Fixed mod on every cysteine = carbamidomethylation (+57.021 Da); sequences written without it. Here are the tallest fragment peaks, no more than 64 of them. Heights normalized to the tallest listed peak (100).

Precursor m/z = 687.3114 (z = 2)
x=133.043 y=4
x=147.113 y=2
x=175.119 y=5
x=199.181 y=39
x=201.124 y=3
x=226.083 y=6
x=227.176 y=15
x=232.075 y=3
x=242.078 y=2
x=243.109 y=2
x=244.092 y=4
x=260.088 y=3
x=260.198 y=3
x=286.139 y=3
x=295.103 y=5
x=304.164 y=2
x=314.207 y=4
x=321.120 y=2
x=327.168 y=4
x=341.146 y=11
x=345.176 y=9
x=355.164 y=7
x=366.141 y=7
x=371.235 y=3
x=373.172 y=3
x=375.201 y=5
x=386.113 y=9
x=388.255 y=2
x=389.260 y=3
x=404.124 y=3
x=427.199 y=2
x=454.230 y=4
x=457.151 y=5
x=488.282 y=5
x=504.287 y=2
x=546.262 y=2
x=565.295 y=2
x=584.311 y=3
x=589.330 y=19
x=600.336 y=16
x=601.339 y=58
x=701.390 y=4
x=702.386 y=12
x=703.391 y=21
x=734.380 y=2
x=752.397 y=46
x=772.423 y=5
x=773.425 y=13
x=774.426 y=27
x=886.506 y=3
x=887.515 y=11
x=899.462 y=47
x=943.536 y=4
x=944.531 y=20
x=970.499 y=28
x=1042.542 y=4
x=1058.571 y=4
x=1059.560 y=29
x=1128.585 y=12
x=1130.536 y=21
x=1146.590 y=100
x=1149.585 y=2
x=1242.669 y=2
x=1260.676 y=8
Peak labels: y1+ +R at 175.119, y2+ +E at 304.164, y3+ +A at 375.201, y4+ +L at 488.282, y5+ +T at 589.330, y6+ +Y at 752.397, y7+ +F at 899.462, y8+ +A at 970.499, y9+ +C at 1130.536, b2+ +EN at 244.092, b3+ +C at 404.124, y6-H2O+ at 734.380, b2-H2O+ at 226.083, b3-H2O+ at 386.113, b4-H2O+ at 457.151, immonium C(cam) at 133.043
Likeliest peptide: ENCAFYTLAER
Match confidence: high, 99%
Modifications: only the fixed ones | Molecular formula: C59H88N16O20S | Matched intensity: 29% | Bond coverage: 9 of 10 | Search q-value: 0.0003 | Neutral mass: 1372.608 Da | Order not fixed by the main ion series: E1-N2

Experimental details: Species listed for the study: Spodoptera frugiperda and Trichoplusia ni. Conditions of this sample: strain: High Five; material: cells; extract: tryptic peptides, high pH reversed-phase prefractionated; method: MaxQuant Andromeda peak list, HCD FTMS. The proteins were cleaved with trypsin. Fragment m/z values are singly charged equivalents where a charge could be assigned, and as recorded otherwise.